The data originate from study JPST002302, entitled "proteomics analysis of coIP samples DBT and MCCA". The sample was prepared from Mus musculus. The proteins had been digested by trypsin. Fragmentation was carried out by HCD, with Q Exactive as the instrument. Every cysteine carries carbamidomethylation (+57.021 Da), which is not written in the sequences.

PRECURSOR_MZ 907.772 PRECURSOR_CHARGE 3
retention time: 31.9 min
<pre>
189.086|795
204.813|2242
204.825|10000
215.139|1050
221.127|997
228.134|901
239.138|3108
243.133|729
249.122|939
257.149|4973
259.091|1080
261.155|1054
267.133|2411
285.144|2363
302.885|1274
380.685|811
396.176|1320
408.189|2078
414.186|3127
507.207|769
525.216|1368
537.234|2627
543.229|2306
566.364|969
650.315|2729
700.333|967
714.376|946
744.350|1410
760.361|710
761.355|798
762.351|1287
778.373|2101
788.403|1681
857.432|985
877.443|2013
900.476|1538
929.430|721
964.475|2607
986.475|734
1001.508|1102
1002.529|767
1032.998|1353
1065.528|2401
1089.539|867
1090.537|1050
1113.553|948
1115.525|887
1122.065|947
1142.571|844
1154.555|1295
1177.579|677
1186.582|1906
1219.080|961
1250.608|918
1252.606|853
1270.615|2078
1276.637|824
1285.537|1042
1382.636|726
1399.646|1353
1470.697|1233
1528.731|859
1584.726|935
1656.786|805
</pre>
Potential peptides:
1) (+43.01)-ELEEISERLEEAGGATSVQIEM(+15.99)NK	medium, 70%
2) something else	very low, 30%
Measured neutral mass: 2720.294 Da
Peak identities: 650.315: y5, 537.234: y4, 964.475: y8, 1065.528: y9, 778.373: y6, 408.189: y3, 877.443: y7, 900.476: y8-CH4SO, 744.350: b6, 1032.998: y19++, 261.155: y2, 714.376: y6-CH4SO, 1250.608: y12, 1089.539: y20++, 1528.731: b13, 1142.571: b9, 380.685: y6-H2O++, 1656.786: b15, 761.355: y6-NH3, 1382.636: b11-H2O, 760.361: y6-H2O